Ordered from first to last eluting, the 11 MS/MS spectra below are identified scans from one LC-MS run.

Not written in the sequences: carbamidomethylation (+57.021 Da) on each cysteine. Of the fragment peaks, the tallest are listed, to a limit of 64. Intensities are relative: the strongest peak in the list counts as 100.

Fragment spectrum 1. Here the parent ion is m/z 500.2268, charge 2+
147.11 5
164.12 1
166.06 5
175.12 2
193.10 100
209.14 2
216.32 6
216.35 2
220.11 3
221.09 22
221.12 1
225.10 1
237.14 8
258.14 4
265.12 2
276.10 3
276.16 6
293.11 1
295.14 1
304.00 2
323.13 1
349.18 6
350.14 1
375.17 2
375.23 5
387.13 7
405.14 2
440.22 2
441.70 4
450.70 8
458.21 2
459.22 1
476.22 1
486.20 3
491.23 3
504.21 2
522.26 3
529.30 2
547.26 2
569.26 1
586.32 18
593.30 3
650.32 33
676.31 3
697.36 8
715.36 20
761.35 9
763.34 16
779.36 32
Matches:
1) GYEGAM[Oxidation]VEK | very high
Precursor mass error: +1.1 ppm
Order taken from the database: G1-Y2
Fragment matches:
147.11 → y1+
193.10 → a2+
221.09 → b2+
258.14 → y2-H2O+
265.12 → YE-CO internal
276.10 → GAM[Oxidation] internal
276.16 → y2+
293.11 → YE internal
350.14 → b3+
375.17 → GAM[Oxidation]V internal
375.23 → y3+
405.14 → EGAM[Oxidation] internal
522.26 → y4+
529.30 → y5-CH4SO+
586.32 → y6-CH4SO+
593.30 → y5+
650.32 → y6+
715.36 → y7-CH4SO+
761.35 → y7-H2O+
779.36 → y7+

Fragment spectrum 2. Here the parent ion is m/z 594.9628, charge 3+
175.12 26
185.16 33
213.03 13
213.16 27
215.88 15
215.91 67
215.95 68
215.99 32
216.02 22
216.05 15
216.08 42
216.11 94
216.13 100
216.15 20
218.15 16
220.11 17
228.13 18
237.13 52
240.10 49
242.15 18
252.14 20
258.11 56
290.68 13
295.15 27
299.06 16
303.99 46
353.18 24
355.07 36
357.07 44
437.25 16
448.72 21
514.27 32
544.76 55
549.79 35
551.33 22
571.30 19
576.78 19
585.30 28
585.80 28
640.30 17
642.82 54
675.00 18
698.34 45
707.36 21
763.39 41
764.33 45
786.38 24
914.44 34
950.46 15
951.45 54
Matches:
1) EQLQDAALQNTHTASR | very high
Precursor mass error: +0.5 ppm
Order taken from the database: E1-Q2, L3-Q4, N10-T11, H12-S15
Fragment matches:
175.12 → y1+
240.10 → b2-H2O+
258.11 → b2+
353.18 → b3-H2O+
448.72 → y8-H2O++
514.27 → y9++
549.79 → y10++
571.30 → y5+
576.78 → y11-NH3++
585.30 → y11++
585.80 → y11++ isotope
642.82 → y12++
698.34 → y13-NH3++
763.39 → y14++
786.38 → y7+
914.44 → y8+

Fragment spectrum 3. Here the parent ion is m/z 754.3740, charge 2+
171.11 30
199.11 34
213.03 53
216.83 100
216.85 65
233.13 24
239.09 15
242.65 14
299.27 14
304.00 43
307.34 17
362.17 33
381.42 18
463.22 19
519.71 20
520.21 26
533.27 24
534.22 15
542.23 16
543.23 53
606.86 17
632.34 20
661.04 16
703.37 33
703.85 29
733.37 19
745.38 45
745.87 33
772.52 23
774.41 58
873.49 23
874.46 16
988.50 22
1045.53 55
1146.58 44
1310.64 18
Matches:
1) TPYTGDVAAVQNSGK | very high
Precursor mass error: +1.3 ppm
Order taken from the database: Q11-K15
Fragment matches:
171.11 → a2+
199.11 → b2+
362.17 → b3+
463.22 → b4+
533.27 → y5+
534.22 → PYTGD internal
632.34 → y6+
703.37 → y7+
703.85 → y14++
774.41 → y8+
873.49 → y9+
988.50 → y10+
1045.53 → y11+
1146.58 → y12+

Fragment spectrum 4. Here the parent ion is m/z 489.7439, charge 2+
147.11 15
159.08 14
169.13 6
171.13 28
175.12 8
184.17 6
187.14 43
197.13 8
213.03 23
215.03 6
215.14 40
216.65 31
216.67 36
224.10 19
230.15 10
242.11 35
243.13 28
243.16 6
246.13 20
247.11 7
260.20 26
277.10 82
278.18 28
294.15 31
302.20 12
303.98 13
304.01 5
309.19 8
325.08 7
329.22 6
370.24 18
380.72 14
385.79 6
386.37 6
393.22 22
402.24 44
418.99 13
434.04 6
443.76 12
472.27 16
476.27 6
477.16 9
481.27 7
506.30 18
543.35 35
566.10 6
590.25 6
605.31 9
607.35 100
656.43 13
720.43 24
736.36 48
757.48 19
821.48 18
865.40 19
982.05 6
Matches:
1) LEMETDIK | very high
Precursor mass error: -0.7 ppm
Order taken from the database: T5-D6
Fragment matches:
147.11 → y1+
215.14 → a2+
243.13 → b2+
260.20 → y2+
476.27 → y4+
605.31 → y5+
736.36 → y6+
865.40 → y7+

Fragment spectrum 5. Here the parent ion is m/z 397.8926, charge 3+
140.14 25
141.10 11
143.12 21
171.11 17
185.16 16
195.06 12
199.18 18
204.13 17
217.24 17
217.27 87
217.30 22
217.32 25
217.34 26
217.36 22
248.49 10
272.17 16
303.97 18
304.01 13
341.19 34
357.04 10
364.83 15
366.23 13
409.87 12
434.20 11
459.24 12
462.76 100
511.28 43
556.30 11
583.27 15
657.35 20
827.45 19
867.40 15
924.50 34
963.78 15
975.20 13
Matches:
1) VAPPGLTHFPR | very high
Precursor mass error: -0.0 ppm
Order taken from the database: V1-A2, G5-L6, H8-F9, P10-R11
Fragment matches:
143.12 → a2+
171.11 → b2+
272.17 → y2+
341.19 → y9+++
462.76 → y8++
511.28 → y9++
556.30 → y4+
657.35 → y5+
827.45 → y7+
924.50 → y8+

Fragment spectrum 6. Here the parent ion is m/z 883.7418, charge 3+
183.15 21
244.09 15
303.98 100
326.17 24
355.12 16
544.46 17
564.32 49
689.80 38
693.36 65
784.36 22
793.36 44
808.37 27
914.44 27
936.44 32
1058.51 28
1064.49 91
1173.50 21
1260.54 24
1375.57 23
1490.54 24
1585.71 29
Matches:
1) HAIELEDQQPLDSDGSTNTM[Oxidation]LYR | high
Precursor mass error: +0.4 ppm
Order taken from the database: H1-L5, P10-L11, G15-S16, T17-R23
Fragment matches:
244.09 → DQ internal
564.32 → b5+
693.36 → b6+
784.36 → y14-H2O++
793.36 → y14++
808.37 → b7+
914.44 → y7+
936.44 → b8+
1058.51 → y9+
1064.49 → b9+
1173.50 → y10+
1260.54 → y11+
1375.57 → y12+
1585.71 → y14+

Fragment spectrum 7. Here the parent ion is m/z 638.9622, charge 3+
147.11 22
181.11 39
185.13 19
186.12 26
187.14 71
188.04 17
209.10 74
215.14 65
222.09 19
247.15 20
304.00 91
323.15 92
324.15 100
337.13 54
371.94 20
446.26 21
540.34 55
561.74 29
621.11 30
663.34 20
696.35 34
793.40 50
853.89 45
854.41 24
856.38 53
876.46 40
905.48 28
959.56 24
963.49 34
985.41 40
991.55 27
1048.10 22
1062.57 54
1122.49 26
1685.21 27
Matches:
1) HAWEVVAHECPNYFR | high
Precursor mass error: +0.9 ppm
Order taken from the database: H1-A2, W3-A7, P11-R15
Fragment matches:
181.11 → a2+
209.10 → b2+
561.74 → y8++
696.35 → y5+
793.40 → b7+
853.89 → y13++
856.38 → y6+
985.41 → y7+
1122.49 → y8+

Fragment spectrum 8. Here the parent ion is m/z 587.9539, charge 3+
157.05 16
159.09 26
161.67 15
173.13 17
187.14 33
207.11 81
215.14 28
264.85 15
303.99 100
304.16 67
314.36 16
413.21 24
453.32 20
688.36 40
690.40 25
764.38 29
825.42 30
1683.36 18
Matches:
1) AYDM[Oxidation]LDIVHGIVDER | high
Precursor mass error: -0.3 ppm
Order taken from the database: A1-Y2, D3-V8, G10-D13, E14-R15
Fragment matches:
207.11 → a2+
304.16 → y2+
413.21 → y7++
688.36 → y6+
764.38 → y13++
825.42 → y7+

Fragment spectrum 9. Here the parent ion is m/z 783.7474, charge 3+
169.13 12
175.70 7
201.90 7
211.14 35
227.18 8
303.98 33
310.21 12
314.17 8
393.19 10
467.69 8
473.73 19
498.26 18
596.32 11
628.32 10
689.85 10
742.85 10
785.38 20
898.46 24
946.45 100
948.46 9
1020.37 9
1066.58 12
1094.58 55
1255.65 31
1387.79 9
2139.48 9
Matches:
1) LRESPSDLPVPLVPVDTETER | high
Precursor mass error: -0.8 ppm
Order taken from the database: L1-D7, L12-V13, P14-R21
Fragment matches:
211.14 → LP internal
310.21 → LPV internal
393.19 → b7++
473.73 → y8++
498.26 → b9++
596.32 → b11++
628.32 → y11++
785.38 → b7+
898.46 → b8+
946.45 → y8+
1066.58 → a10+
1094.58 → b10+
1255.65 → y11+

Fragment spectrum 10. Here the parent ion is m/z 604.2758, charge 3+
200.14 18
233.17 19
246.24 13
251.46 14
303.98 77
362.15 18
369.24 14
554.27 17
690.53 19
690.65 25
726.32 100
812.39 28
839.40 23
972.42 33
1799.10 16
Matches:
1) LFDHVAECLGDFMEK | high
Precursor mass error: -0.6 ppm
Order taken from the database: L1-E7, G10-D11, F12-K15
Fragment matches:
233.17 → a2+
554.27 → y4+
726.32 → y6+
812.39 → b7+
839.40 → y7+
972.42 → b8+

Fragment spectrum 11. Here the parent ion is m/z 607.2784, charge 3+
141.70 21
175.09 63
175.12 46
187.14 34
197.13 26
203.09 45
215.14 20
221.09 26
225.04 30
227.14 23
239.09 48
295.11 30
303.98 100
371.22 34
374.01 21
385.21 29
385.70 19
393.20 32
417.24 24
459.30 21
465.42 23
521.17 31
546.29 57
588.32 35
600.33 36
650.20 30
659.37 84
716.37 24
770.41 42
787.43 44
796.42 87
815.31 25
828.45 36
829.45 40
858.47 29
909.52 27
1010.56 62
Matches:
1) EFM[Oxidation]DEFFAQIEEIR | very high
Precursor mass error: -0.0 ppm
Order taken from the database: E1-F6, E12-I13
Fragment matches:
175.12 → y1+
385.21 → y6-H2O++
385.70 → y6-NH3++
417.24 → y3+
521.17 → b4-H2O+
546.29 → y4+
650.20 → b5-H2O+
659.37 → y5+
770.41 → y6-NH3+
787.43 → y6+
815.31 → b6+
858.47 → y7+

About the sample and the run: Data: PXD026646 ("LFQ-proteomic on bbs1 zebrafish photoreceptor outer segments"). The sample is from Danio rerio. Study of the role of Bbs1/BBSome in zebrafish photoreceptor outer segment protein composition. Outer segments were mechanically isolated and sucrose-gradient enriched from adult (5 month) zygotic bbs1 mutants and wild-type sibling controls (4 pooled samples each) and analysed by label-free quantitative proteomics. Digestion protease: trypsin. The measurements used Q Exactive HF as the mass spectrometer and HCD for fragmentation.